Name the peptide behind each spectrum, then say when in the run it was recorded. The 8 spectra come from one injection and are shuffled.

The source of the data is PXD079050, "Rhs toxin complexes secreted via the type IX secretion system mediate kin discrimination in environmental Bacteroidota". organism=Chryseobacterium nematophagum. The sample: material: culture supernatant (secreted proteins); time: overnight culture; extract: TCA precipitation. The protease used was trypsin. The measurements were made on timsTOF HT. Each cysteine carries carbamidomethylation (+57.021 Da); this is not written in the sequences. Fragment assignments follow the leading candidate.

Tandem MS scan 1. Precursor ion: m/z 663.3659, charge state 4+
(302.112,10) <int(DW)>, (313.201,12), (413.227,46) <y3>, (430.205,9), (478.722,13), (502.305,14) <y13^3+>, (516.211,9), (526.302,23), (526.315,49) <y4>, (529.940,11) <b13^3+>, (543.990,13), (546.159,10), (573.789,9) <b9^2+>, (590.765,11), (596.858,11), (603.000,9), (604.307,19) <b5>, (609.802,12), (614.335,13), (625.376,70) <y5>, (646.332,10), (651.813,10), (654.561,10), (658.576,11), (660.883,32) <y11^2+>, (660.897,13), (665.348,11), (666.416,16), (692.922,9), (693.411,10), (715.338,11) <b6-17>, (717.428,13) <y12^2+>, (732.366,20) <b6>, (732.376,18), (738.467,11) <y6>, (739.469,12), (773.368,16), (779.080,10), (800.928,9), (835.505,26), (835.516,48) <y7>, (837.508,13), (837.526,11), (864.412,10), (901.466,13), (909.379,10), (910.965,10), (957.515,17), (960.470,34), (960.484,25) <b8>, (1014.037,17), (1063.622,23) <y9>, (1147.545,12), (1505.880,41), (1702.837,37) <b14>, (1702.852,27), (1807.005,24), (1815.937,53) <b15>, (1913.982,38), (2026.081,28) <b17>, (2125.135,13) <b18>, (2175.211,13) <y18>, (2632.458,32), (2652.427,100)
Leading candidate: KAFEQQIDWAIEKDLPIVIHTR [near certain, 99%]
Elution time: 53.2 minutes

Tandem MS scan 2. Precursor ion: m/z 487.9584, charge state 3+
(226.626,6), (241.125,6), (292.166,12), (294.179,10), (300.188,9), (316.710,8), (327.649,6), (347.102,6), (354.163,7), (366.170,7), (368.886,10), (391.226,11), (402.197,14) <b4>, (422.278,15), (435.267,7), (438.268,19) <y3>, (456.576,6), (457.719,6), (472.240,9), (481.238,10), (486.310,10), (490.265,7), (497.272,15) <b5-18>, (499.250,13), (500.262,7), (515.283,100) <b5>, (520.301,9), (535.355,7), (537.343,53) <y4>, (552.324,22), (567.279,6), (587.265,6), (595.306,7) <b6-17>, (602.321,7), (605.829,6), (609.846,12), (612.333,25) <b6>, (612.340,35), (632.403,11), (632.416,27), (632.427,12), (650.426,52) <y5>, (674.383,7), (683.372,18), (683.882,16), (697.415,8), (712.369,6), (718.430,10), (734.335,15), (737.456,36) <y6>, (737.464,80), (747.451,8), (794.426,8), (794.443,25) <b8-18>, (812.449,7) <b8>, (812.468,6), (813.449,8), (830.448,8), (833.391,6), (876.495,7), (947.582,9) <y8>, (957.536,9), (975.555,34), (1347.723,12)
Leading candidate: DGTKIPISIVYKK [very likely, 90%]
Elution time: 35.1 minutes

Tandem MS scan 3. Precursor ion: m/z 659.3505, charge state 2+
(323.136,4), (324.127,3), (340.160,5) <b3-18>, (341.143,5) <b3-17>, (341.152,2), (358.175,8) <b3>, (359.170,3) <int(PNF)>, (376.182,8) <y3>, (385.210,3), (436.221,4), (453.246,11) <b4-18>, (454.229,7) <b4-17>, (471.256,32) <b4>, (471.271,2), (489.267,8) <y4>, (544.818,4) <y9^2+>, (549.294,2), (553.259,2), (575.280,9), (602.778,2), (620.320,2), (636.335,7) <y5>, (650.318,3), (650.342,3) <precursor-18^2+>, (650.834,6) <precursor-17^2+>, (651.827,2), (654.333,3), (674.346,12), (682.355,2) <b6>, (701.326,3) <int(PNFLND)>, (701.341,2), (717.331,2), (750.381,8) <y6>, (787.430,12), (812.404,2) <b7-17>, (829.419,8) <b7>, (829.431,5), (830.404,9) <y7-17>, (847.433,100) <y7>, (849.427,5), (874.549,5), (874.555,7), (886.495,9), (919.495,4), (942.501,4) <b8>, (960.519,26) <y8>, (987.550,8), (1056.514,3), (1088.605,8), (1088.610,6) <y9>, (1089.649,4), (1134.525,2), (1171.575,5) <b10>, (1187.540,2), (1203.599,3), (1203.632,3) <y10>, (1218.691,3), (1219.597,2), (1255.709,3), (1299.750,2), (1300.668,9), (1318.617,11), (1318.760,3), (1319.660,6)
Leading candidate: NDKLPNFLNDK [near certain, 99%]
Elution time: 35.2 minutes

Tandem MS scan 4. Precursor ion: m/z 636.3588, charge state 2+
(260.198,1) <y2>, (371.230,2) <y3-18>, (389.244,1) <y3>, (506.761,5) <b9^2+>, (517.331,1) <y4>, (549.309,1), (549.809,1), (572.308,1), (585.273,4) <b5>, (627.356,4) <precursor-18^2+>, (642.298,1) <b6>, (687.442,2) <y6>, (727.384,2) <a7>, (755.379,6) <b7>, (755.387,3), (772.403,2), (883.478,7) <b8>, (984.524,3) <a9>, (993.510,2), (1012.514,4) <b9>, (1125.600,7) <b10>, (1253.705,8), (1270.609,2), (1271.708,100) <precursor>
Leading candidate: NARQDGLKELK [near certain, 99%]
Elution time: 19.5 minutes

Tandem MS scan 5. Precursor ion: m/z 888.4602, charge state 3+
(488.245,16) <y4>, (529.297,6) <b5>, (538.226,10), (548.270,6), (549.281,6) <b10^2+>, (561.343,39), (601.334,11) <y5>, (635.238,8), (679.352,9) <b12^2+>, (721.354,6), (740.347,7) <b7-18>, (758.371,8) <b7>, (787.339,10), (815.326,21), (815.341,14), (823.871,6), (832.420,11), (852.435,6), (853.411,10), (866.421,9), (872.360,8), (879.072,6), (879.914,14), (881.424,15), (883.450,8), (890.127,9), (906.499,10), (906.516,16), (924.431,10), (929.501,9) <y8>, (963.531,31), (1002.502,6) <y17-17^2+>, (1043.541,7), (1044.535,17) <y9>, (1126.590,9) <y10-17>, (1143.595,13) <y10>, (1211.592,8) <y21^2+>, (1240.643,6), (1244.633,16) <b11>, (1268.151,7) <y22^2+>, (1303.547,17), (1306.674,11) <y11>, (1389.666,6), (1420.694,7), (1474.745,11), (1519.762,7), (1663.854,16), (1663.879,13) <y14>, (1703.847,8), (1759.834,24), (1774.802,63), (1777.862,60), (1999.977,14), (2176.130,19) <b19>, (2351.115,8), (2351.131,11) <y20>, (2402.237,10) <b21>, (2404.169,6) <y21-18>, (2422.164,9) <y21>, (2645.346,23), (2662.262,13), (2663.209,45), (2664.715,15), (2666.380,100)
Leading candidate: KLASENDEIPFLYVDAEKLPESR [near certain, 99%]
Elution time: 47.9 minutes

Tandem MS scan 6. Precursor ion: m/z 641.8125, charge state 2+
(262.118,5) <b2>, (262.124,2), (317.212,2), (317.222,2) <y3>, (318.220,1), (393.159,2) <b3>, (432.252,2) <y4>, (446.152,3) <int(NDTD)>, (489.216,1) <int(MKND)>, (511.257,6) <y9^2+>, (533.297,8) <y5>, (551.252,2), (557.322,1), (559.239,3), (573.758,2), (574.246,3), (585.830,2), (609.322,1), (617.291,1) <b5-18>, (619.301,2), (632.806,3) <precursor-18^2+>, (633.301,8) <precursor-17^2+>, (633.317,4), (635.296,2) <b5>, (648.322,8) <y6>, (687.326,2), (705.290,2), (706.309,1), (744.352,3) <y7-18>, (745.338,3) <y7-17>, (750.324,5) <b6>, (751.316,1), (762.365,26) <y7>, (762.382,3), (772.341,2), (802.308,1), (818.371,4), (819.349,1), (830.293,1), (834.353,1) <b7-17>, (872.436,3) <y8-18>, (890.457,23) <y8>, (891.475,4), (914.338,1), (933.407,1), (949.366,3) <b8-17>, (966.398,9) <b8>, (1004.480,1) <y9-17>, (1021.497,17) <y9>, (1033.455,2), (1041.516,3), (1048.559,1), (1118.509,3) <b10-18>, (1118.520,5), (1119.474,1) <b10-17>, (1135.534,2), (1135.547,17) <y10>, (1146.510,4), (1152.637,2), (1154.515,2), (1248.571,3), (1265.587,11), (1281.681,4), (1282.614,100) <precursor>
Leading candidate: FNMKNDTDLGK [near certain, 99%]
Elution time: 25.8 minutes

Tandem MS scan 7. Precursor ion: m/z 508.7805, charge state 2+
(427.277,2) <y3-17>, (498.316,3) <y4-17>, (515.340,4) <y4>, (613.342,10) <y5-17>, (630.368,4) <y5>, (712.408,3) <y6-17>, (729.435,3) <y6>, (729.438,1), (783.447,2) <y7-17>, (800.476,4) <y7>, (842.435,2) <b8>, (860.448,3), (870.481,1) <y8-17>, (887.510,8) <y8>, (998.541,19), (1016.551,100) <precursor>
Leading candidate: ESAVDAIRR [near certain, 99%]
Elution time: 22.6 minutes

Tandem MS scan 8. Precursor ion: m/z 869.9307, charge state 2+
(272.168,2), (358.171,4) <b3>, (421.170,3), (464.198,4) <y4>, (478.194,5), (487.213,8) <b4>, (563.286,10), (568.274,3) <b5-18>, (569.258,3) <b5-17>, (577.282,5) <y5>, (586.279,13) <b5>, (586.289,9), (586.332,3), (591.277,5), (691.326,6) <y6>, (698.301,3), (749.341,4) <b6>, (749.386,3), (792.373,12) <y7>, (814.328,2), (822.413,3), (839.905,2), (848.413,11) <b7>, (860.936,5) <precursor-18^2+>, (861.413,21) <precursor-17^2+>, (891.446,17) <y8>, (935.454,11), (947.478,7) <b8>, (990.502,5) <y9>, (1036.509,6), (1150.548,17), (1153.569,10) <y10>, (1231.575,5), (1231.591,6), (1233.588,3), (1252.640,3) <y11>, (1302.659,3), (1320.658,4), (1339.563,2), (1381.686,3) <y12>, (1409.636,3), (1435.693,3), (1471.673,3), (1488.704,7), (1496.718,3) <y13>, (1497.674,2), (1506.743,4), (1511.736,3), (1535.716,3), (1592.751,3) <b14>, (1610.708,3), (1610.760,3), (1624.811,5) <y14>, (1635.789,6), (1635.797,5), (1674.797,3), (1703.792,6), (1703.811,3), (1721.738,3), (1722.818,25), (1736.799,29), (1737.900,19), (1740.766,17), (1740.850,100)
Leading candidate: NKDEVYVVTNLDSDK [near certain, 99%]
Elution time: 32.9 minutes